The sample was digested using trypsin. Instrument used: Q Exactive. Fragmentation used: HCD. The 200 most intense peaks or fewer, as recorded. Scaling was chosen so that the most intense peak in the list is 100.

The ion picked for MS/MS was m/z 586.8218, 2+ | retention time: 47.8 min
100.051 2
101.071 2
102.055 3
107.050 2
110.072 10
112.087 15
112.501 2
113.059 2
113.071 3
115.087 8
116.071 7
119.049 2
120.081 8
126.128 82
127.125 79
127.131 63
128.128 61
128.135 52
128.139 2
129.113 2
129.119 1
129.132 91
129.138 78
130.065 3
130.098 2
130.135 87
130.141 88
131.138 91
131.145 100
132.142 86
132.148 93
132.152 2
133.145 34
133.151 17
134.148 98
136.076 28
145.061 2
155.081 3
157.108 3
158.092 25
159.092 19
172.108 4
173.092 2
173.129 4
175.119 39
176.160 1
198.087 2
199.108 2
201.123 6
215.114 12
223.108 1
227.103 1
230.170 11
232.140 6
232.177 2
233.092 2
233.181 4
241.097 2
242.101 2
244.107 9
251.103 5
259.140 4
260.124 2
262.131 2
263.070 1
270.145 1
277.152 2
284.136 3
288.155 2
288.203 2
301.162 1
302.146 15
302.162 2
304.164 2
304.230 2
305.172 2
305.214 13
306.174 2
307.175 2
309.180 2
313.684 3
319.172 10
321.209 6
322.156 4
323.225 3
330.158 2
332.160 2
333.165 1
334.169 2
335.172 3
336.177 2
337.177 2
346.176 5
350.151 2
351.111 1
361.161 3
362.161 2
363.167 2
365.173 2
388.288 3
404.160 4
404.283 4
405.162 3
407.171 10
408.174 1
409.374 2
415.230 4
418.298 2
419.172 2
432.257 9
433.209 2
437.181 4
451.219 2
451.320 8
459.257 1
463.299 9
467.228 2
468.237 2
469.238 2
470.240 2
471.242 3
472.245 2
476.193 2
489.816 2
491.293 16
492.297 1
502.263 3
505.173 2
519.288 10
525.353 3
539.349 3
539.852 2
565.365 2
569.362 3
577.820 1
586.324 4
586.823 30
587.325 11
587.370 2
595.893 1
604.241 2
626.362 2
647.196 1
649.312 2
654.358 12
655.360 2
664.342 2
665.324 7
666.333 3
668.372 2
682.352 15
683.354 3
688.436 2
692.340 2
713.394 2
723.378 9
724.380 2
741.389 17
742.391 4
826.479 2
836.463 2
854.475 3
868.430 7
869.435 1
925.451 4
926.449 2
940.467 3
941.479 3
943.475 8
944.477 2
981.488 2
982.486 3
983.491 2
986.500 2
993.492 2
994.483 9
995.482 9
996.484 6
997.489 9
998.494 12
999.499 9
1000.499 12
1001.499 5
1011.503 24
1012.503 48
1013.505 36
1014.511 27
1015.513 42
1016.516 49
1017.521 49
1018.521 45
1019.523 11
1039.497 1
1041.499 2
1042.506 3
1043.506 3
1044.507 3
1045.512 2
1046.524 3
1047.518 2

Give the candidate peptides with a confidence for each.
(tmtpro)-WYSLSGR, very high, 99%

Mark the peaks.
175.119 [y1], 232.140 [y2], 319.172 [y3], 432.257 [y4], 519.288 [y5], 682.352 [y6], 491.293 [b1], 654.358 [b2], 741.389 [b3], 854.475 [b4], 157.108 [y1-H2O], 158.092 [y1-NH3], 215.114 [y2-NH3], 301.162 [y3-H2O], 302.146 [y3-NH3], 415.230 [y4-NH3], 502.263 [y5-NH3], 664.342 [y6-H2O], 665.324 [y6-NH3], 723.378 [b3-H2O], 836.463 [b4-H2O], 463.299 [a1], 626.362 [a2], 713.394 [a3], 826.479 [a4], 577.820 [precursor-H2O(2+)], 586.823 [precursor(2+)], 270.145 [SLS-H2O internal], 288.155 [SLS internal], 451.219 [YSLS internal], 112.087 [Imm-R-NH3], 129.113 [Imm-R], 136.076 [Imm-Y], 159.092 [Imm-W], 305.214 [tag ion], 126.128 [reporter], 127.125 [reporter], 127.131 [reporter], 128.128 [reporter], 128.135 [reporter], 128.139 [reporter], 129.132 [reporter], 129.138 [reporter], 130.135 [reporter], 130.141 [reporter], 131.138 [reporter], 131.145 [reporter], 132.142 [reporter], 132.148 [reporter], 132.152 [reporter], 133.145 [reporter], 133.151 [reporter], 134.148 [reporter], 492.297 [b1 13C], 587.325 [precursor(2+) 13C], 655.360 [b2 13C], 666.333 [y6-NH3 13C], 683.354 [y6 13C], 724.380 [b3-H2O 13C], 742.391 [b3 13C]

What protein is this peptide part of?
Toll-interacting protein (TOLLIP, Q9H0E2), residues 151 to 157.

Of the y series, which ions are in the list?
y1, y2, y3, y4, y5 and y6.

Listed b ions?
b1, b2, b3 and b4.

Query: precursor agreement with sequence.
m/z (calc) = 586.8228; error = -1.7 ppm.